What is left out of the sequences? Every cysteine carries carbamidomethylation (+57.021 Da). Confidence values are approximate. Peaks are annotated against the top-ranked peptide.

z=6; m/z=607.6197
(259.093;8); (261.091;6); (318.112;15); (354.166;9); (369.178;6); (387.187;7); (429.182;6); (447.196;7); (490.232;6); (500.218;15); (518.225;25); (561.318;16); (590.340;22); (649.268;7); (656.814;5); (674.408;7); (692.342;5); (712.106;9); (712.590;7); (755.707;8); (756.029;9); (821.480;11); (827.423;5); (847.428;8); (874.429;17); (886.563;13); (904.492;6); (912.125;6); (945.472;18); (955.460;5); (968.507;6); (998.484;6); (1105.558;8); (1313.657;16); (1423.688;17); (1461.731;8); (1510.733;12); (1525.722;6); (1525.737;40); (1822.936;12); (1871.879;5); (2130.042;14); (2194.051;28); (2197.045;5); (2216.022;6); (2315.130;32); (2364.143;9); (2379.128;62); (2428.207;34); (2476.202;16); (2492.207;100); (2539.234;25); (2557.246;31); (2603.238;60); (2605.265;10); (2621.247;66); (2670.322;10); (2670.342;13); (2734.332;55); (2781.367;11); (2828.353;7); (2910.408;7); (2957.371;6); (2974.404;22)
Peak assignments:
- 259.093: int EE
- 261.091: int ME
- 318.112: int MDA
- 429.182: b4-18
- 447.196: b4
- 490.232: a5
- 500.218: b5-18
- 518.225: b5
- 561.318: y4
- 649.268: b6
- 674.408: y5
- 755.707: y19(3+)
- 821.480: y6
- 827.423: y13(2+)
- 874.429: y22(3+)
- 912.125: y23(3+)
- 968.507: y7
- 1105.558: y8
- 1313.657: y10
- 1423.688: y24-17(2+)
- 1525.737: y12
- 1871.879: y15
- 2130.042: y18-64
- 2194.051: y18
- 2315.130: y20-64
- 2379.128: y20
- 2428.207: y21-64
- 2492.207: y21
- 2557.246: y22-64
- 2603.238: y22-18
- 2621.247: y22
- 2670.342: y23-64
- 2734.332: y23
- 2974.404: y25-18
Peptide call: SLMDAMEELELNAHNAAM[Oxidation]KPDHAHM[Oxidation]FLCILR (confident)
Modifications: oxidation on M18 and oxidation on M25 | Elemental formula: C154H246N44O48S5 | Theoretical neutral mass: 3639.6765 Da | Intensity explained: 73% | Bonds covered: 18 of 30 | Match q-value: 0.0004 | Precursor neutral mass: 3639.675 Da

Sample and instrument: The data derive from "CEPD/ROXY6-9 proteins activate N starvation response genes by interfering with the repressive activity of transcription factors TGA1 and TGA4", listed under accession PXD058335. Sample organism: Arabidopsis thaliana. Conditions of this sample: strain: Col-0; material: root; treatment: biotin 150 µM, 1 h; extract: streptavidin pull-down of biotinylated proteins. Digestion was done with trypsin. Mass spectrometer: Q Exactive HF. The peak lists were processed by MaxQuant, which moves fragments of known charge to their 1+ m/z.